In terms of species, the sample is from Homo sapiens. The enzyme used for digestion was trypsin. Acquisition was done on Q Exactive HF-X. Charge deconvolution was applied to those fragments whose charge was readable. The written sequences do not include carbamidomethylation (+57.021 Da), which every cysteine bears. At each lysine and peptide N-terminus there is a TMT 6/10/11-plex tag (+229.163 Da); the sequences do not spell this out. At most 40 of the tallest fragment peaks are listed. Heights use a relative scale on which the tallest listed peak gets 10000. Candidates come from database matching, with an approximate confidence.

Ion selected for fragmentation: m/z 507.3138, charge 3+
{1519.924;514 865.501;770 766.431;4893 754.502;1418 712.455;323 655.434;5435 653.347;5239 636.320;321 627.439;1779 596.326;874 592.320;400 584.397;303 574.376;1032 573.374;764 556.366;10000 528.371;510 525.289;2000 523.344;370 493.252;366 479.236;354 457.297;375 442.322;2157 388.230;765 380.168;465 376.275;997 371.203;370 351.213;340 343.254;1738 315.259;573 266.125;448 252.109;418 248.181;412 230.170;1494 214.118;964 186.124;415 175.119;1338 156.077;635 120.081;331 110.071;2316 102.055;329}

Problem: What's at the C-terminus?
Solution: The residue is arginine (R).

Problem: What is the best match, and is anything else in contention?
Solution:
* LVNVVLGAHNVR, very high

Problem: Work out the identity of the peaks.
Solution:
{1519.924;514 [p] 865.501;770 [y8] 766.431;4893 [y7] 754.502;1418 [b5] 712.455;323 [?] 655.434;5435 [b4] 653.347;5239 [y6] 636.320;321 [y6-NH3] 627.439;1779 [a4] 596.326;874 [y5] 592.320;400 [?] 584.397;303 [?] 574.376;1032 [?] 573.374;764 [?] 556.366;10000 [b3] 528.371;510 [a3] 525.289;2000 [y4] 523.344;370 [?] 493.252;366 [?] 479.236;354 [?] 457.297;375 [?] 442.322;2157 [b2] 388.230;765 [y3] 380.168;465 [int GAHN] 376.275;997 [?] 371.203;370 [y3-NH3] 351.213;340 [?] 343.254;1738 [b1] 315.259;573 [a1] 266.125;448 [int GAH] 252.109;418 [int HN] 248.181;412 [?] 230.170;1494 [tag ion] 214.118;964 [int VN] 186.124;415 [int VN-CO] 175.119;1338 [y1] 156.077;635 [?] 120.081;331 [?] 110.071;2316 [H immonium] 102.055;329 [?]}

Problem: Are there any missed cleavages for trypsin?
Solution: It has none.

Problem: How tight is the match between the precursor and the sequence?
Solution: Theoretical m/z = 507.3139, thus error = -0.1 ppm.